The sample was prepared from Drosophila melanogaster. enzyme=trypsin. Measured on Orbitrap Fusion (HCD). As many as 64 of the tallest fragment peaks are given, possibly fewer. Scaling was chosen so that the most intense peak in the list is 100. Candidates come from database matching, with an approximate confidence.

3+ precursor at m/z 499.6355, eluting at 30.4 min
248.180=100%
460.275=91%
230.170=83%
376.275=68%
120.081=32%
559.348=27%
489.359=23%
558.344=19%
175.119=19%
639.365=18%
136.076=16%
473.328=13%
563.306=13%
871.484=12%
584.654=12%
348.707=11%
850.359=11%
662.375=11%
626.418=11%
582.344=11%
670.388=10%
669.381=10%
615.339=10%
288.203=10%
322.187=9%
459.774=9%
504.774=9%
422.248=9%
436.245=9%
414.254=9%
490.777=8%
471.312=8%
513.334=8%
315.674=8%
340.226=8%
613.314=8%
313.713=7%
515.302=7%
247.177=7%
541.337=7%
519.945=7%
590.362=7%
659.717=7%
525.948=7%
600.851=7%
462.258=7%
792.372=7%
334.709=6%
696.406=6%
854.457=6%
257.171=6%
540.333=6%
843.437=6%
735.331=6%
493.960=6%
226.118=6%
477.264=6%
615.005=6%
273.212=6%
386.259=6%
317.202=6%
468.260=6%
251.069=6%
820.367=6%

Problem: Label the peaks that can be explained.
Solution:
230.170  intact tag
376.275  y_1
489.359  y_2
871.484  b_5
626.418  y_3
504.774  b_6++
436.245  b_5++
315.674  b_3++
613.314  b_3-NH3
313.713  y_3++
854.457  b_5-NH3
493.960  precursor-NH3+++

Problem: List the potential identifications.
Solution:
- (tmt)-RDELQHIK(tmt) - 90%

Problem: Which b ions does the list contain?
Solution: b3, b5 and b6.

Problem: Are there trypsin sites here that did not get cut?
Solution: 1 found, after R1.

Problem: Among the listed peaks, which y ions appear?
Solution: y1, y2 and y3.

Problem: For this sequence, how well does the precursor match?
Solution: From the calculated m/z, 499.6365, an error of -2.0 ppm follows.